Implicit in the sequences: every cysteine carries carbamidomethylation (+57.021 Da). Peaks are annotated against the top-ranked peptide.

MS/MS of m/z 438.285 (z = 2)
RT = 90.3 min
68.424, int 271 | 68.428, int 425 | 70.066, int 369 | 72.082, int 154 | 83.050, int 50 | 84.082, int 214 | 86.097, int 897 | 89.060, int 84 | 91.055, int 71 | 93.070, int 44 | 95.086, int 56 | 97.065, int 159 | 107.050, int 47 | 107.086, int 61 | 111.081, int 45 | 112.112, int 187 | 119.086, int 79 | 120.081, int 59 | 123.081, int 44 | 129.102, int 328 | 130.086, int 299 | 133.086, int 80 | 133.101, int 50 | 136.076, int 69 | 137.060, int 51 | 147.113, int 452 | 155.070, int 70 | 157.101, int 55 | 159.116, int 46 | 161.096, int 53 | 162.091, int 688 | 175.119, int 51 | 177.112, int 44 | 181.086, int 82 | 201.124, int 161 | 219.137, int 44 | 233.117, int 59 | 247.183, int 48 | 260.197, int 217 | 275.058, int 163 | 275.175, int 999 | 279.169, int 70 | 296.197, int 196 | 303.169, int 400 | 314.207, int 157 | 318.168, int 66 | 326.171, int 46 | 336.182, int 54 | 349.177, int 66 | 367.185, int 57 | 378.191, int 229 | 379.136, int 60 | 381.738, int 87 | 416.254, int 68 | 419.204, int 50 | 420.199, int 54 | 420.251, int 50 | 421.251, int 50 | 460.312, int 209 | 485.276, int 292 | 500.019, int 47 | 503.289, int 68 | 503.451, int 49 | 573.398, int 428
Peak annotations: y1 +K at 147.113, y2 +L at 260.197, y4 +SL at 460.312, y5 +I at 573.398, b2 +(+26)-IY at 303.169, b3 +I at 416.254, b4 +S at 503.289, y1-H2O at 129.102, y1-NH3 at 130.086, b4-H2O at 485.276, a1 at 112.112, a2 at 275.175, internal IS at 201.124, internal ISL-H2O at 296.197, internal ISL at 314.207, immonium K-NH3 at 84.082, immonium L/I at 86.097, immonium Y at 136.076
ID: (+26)-IYISLLK (0.85) / something unlisted (0.15)
PTMs: an acetaldehyde adduct on the N-terminus
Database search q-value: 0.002
Order taken from the database: I1-Y2

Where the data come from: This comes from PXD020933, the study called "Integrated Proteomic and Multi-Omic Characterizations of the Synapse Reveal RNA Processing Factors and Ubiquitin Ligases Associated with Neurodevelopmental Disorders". The study's record names Homo sapiens and Mus musculus. The sample: strain: hiPSC-derived induced neurons; material: induced neurons; time: 3 weeks; extract: postsynaptic density fraction. Protease used: trypsin. Note that the data were acquired on Q Exactive with HCD fragmentation.